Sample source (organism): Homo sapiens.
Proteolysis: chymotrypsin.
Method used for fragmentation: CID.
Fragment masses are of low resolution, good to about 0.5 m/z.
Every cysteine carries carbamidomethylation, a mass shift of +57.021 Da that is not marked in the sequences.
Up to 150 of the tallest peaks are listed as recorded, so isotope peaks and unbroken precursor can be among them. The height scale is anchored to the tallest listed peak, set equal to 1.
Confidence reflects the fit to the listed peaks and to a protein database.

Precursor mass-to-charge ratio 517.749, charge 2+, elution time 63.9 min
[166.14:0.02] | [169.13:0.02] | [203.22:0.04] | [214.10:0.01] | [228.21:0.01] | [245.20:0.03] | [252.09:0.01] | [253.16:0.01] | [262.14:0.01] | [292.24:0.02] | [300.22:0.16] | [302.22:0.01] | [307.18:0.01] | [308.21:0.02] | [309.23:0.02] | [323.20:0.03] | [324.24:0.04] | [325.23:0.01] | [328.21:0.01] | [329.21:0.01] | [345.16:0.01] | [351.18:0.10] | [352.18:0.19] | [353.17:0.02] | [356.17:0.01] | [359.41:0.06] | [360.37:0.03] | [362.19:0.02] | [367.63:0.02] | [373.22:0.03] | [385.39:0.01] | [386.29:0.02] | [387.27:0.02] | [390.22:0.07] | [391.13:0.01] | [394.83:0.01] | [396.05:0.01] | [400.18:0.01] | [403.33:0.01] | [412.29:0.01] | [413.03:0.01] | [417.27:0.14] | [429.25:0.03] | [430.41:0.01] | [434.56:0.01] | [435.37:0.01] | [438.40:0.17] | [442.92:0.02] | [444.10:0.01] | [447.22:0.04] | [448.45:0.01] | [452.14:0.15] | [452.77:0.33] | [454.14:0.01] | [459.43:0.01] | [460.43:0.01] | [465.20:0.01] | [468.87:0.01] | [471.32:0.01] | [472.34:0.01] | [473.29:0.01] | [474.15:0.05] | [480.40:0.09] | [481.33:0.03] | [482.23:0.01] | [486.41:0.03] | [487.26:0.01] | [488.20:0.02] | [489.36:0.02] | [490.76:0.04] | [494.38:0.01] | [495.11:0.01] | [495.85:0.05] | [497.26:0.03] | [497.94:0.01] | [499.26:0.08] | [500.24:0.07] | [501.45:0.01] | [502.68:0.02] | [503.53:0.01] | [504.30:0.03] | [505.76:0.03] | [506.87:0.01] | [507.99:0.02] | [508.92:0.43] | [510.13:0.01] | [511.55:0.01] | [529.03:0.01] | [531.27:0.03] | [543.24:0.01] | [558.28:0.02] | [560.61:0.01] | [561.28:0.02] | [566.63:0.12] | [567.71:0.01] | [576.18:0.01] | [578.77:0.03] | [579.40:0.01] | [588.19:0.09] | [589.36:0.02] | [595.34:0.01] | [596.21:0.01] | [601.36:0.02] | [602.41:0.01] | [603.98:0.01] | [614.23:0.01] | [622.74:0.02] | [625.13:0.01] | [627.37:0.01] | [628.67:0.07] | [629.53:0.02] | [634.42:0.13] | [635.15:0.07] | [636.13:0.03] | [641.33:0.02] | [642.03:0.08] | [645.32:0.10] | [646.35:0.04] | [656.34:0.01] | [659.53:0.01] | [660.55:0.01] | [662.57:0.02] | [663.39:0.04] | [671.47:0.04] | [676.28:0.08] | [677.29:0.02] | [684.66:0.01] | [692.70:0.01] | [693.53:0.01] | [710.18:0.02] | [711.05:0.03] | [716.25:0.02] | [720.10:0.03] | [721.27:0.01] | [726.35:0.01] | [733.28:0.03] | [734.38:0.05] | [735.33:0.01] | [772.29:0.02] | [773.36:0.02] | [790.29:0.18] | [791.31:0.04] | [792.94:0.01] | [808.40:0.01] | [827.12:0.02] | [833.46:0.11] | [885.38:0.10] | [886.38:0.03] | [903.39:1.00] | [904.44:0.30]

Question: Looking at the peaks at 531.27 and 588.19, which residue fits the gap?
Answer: The residue matching the gap of 56.92 is glycine (G), residue mass 57.02.

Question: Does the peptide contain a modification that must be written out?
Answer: None to report.

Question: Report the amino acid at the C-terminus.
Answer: Leucine or isoleucine [L/I].

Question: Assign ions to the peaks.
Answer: 245.20 = y_2; 531.27 = y_6; 588.19 = y_7; 645.32 = y_8; 390.22 = b_5; 447.22 = b_6; 504.30 = b_7; 676.28 = b_9; 733.28 = b_10; 790.29 = b_11; 903.39 = b_12; 429.25 = b_6-H2O; 772.29 = b_11-H2O; 885.38 = b_12-H2O; 508.92 = precursor-H2O++; 391.13 = b_5 isotope; 430.41 = b_6-H2O isotope; 589.36 = y_7 isotope; 646.35 = y_8 isotope; 677.29 = b_9 isotope; 791.31 = b_11 isotope; 886.38 = b_12-H2O isotope; 904.44 = b_12 isotope

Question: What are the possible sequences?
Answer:
1. FGGGAGGGDGGIL (99%)

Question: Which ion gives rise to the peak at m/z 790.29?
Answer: m/z 790.29 is identified as b_11, representing the first 11 residues (FGGGAGGGDGG), charge 1+.

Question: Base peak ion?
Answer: The ion b_12 gives the peak at m/z 903.39; it corresponds to the first 12 residues (FGGGAGGGDGGI), charge 1+.